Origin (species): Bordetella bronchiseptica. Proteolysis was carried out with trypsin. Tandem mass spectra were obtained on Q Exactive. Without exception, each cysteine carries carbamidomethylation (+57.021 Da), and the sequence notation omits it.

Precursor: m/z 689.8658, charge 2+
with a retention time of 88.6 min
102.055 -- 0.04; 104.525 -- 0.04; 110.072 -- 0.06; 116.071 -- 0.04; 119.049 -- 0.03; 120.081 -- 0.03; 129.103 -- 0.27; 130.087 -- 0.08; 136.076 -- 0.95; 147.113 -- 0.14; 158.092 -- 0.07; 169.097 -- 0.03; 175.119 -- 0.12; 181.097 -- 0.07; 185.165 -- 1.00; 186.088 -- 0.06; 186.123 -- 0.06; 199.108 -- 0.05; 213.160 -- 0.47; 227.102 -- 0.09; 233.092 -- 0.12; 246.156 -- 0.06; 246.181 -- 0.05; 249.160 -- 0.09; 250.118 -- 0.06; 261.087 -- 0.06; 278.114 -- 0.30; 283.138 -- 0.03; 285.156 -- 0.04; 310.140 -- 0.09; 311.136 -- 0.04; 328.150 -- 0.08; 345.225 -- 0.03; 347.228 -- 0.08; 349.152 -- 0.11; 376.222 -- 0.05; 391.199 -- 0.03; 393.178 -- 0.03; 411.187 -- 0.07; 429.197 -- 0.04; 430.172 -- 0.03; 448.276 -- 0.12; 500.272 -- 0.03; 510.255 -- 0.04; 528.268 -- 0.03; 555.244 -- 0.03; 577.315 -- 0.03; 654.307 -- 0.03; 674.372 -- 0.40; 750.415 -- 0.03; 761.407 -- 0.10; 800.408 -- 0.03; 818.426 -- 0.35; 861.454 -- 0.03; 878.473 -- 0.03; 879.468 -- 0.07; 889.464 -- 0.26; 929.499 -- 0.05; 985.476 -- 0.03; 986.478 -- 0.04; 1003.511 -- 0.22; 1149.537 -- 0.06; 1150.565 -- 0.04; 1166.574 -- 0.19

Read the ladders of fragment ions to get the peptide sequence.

Converting the precursor at m/z 689.8658 (2+) to neutral mass gives 1377.717 Da.

y series (read from the C-terminus; start 19.018, water plus a proton):
y1 147.113: +128.095 = K
y2 246.181: +99.068 = V
y3 347.228: +101.047 = T
y4 448.276: +101.048 = T
y5 577.315: +129.039 = E
y6 674.372: +97.057 = P
y7 761.407: +87.035 = S
y8 818.426: +57.019 = G
y9 889.464: +71.038 = A
y10 1003.511: +114.047 = N
y11 1166.574: +163.063 = Y
Step from the final y ion to the whole peptide (MH+): 212.15 = a gap that fits L/I + V (order open)

Start at 1.007 (a proton) and follow the b series from the N-terminus:
b2 213.160: +212.153 = a gap that fits L/I + V (order open)
b3 376.222: +163.062 = Y

Result: <gap 212.153>YNAGSPETTVK, incomplete where a mass is shown.

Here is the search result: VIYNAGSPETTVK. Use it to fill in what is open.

VI weighs 212.152, for the gap of 212.153.
Its calculated mass is 1377.714 Da, and the precursor gives 1377.717.

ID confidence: confident
Peaks accounted for:
147.113 → y1
246.181 → y2
347.228 → y3
448.276 → y4
577.315 → y5
674.372 → y6
761.407 → y7
818.426 → y8
889.464 → y9
1003.511 → y10
1166.574 → y11
213.160 → b2
376.222 → b3
129.103 → y1-H2O
130.087 → y1-NH3
800.408 → y8-H2O
986.478 → y10-NH3
1149.537 → y11-NH3
185.165 → a2
158.092 → internal-NA-CO
186.088 → internal-NA
199.108 → internal-PE-CO
227.102 → internal-PE
250.118 → internal-YN-CO
278.114 → internal-YN
310.140 → internal-PET-H2O
328.150 → internal-PET
349.152 → internal-YNA
391.199 → internal-IYN
429.197 → internal-PETT
528.268 → internal-PETTV
102.055 → immonium E
136.076 → immonium Y